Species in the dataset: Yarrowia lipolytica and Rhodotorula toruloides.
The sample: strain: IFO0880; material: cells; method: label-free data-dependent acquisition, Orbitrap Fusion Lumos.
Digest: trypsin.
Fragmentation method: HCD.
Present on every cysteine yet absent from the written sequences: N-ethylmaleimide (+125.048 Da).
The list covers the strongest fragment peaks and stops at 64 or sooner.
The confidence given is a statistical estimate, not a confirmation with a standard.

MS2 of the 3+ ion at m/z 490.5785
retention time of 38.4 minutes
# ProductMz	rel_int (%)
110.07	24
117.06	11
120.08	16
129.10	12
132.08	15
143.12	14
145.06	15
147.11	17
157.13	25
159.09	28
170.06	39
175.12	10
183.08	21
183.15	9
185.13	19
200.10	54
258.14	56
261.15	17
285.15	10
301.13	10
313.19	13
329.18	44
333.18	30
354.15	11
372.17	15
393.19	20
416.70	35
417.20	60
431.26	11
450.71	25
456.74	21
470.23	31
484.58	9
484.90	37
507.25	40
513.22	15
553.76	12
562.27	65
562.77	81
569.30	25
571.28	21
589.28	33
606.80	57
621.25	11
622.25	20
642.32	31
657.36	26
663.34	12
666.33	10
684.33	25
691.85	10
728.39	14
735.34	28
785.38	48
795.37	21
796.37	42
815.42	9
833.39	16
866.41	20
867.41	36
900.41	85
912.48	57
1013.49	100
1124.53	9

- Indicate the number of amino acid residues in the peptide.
  Peptide length = 14 residues.

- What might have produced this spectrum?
  SGLAQLDTDVHGEK
Reliability: 0.99

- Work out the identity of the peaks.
  110.07,imm H
117.06,a2
129.10,y1-H2O
145.06,b2
147.11,y1
157.13,internal LA-CO
185.13,internal LA
200.10,internal AQ
258.14,b3
285.15,y5++
313.19,internal LAQ
329.18,b4
333.18,y3
393.19,y7++
450.71,y8++
470.23,y4
484.58,prec-H2O+++
484.90,prec-NH3+++
507.25,y9++
562.27,y10-H2O++
562.77,y10-NH3++
569.30,y5
571.28,y10++
589.28,b12-NH3++
606.80,y11++
663.34,y12++
666.33,y6-H2O
684.33,y6
691.85,y13++
785.38,y7
900.41,y8
1013.49,y9
1124.53,y10-NH3

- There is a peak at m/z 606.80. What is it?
  m/z 606.80: y11++, the last 11 residues (AQLDTDVHGEK), charge 2+.

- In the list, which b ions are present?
  b2, b3 and b4.

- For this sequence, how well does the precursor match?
  The mass error is -1.4 ppm, as the calculated m/z is 490.5792.

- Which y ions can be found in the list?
  y1, y3, y4, y5, y6, y7, y8, y9, y10, y11, y12 and y13.